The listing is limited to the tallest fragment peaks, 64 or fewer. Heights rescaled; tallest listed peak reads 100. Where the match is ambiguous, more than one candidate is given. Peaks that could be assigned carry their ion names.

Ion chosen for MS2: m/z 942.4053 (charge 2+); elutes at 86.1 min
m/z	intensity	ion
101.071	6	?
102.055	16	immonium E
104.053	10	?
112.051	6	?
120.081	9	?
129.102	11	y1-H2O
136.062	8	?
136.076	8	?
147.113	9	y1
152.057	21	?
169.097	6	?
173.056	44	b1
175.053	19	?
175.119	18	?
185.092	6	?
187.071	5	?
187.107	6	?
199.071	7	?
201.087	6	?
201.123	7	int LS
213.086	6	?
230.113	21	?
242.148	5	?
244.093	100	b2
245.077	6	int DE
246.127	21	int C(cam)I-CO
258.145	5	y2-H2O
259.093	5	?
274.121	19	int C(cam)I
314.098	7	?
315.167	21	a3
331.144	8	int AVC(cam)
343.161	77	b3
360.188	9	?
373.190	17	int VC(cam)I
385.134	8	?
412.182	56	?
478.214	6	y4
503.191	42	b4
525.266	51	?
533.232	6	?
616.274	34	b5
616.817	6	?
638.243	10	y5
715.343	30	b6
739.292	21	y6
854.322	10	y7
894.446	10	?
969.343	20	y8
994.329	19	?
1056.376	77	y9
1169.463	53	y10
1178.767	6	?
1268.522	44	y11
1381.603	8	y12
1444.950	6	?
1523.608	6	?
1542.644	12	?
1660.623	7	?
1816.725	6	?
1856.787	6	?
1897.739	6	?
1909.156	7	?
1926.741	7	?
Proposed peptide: (carb)-EAVC(cam)IVLSDDTC(cam)SDEK (99%)
Error: +1.9 ppm; Matched intensity: 63%; Measured neutral mass: 1882.796 Da; Stretches of unproven order: S13-E15

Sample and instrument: Species: Homo sapiens. Metastatic castration resistant prostate cancer tissues obtained at rapid autopsy were profiled by phosphoproteomics and integrated with mutational and transcriptomic data to infer activated kinases and signaling networks per patient. Patient pathway profiles were compared with prostate cancer cell lines such as 22Rv1. Conditions of this sample: method: Q Exactive. The proteins underwent trypsin digestion. Precursor fragmentation: HCD.